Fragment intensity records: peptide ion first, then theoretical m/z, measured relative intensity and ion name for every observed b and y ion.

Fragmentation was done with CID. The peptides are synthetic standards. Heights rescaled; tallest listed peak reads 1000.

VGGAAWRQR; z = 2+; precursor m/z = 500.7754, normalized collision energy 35
157.097 | 216 <b2+>
175.119 | 583 <y1+>
214.119 | 366 <b3+>
285.156 | 291 <b4+>
303.178 | 696 <y2+>
323.183 | 173 <y4++>
356.193 | 181 <b5+>
358.701 | 285 <y5++>
394.220 | 310 <y6++>
422.730 | 772 <y7++>
451.241 | 733 <y8++>
459.279 | 196 <y3+>
542.272 | 150 <b6+>
645.358 | 223 <y4+>
698.373 | 734 <b7+>
716.395 | 224 <y5+>
787.432 | 411 <y6+>
826.432 | 1000 <b8+>
844.454 | 911 <y7+>
901.475 | 76 <y8+>

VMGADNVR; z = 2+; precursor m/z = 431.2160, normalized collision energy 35
175.119 | 8 <y1+>
231.116 | 232 <b2+>
274.187 | 5 <y2+>
288.138 | 18 <b3+>
316.162 | 9 <y6++>
359.175 | 31 <b4+>
381.682 | 91 <y7++>
388.230 | 19 <y3+>
474.202 | 14 <b5+>
503.257 | 60 <y4+>
574.294 | 27 <y5+>
588.245 | 2 <b6+>
631.316 | 1000 <y6+>
687.313 | 5 <b7+>
762.356 | 41 <y7+>

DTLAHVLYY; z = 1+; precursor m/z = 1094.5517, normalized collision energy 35
330.166 | 3 <b3+>
345.145 | 4 <y2+>
401.203 | 9 <b4+>
458.229 | 1 <y3+>
538.262 | 274 <b5+>
557.297 | 3 <y4+>
637.330 | 751 <b6+>
694.356 | 87 <y5+>
750.414 | 736 <b7+>
765.393 | 33 <y6+>
878.477 | 18 <y7+>
913.478 | 1000 <b8+>
979.525 | 46 <y8+>